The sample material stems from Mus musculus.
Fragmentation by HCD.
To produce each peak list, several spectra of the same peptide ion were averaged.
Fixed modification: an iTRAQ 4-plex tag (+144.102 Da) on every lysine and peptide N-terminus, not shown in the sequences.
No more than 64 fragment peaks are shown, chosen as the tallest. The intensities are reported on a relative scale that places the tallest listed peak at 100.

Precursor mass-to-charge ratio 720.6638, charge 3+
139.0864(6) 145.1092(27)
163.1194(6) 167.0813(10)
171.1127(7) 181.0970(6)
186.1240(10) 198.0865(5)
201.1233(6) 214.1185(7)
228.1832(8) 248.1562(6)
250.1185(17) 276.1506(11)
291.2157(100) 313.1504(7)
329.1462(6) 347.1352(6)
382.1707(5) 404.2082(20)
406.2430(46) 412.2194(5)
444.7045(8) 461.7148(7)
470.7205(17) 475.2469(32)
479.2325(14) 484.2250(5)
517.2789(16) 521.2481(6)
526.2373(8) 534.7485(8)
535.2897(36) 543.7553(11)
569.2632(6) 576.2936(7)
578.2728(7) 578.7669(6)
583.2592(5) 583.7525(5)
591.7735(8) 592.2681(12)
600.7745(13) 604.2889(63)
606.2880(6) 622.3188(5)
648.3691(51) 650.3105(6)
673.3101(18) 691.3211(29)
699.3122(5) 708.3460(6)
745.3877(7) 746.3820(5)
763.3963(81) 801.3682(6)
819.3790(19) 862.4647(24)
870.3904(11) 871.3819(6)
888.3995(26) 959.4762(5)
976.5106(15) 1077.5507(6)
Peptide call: MQAESQS[Phospho]PTNVDLEDK, 99%
Modifications: phosphorylation on S7
Molecular formula: C80[13C]6H143N22[15N]2O36PS
Monoisotopic mass: 2158.9697 Da
Share of listed intensity explained: 72%
Bonds covered: 14 of 15
Taxon: Mus musculus
Stretches of unproven order: S7-P8
Peak labels:
- 145.1092: cleaved tag
- 186.1240: internal-NV-28
- 214.1185: internal-NV
- 248.1562: a1
- 276.1506: b1
- 291.2157: y1
- 313.1504: internal-PTN
- 329.1462: internal-QAE
- 404.2082: b2
- 406.2430: y2
- 412.2194: internal-PTNV
- 475.2469: b3
- 517.2789: y3-18
- 535.2897: y3
- 576.2936: a4
- 604.2889: b4
- 622.3188: y10-98^2
- 648.3691: y4
- 673.3101: b5-18
- 691.3211: b5
- 745.3877: y5-18
- 746.3820: y5-18+i
- 763.3963: y5
- 801.3682: b6-18
- 819.3790: b6
- 862.4647: y6
- 888.3995: b7-98
- 959.4762: y7-17
- 976.5106: y7
- 1077.5507: y8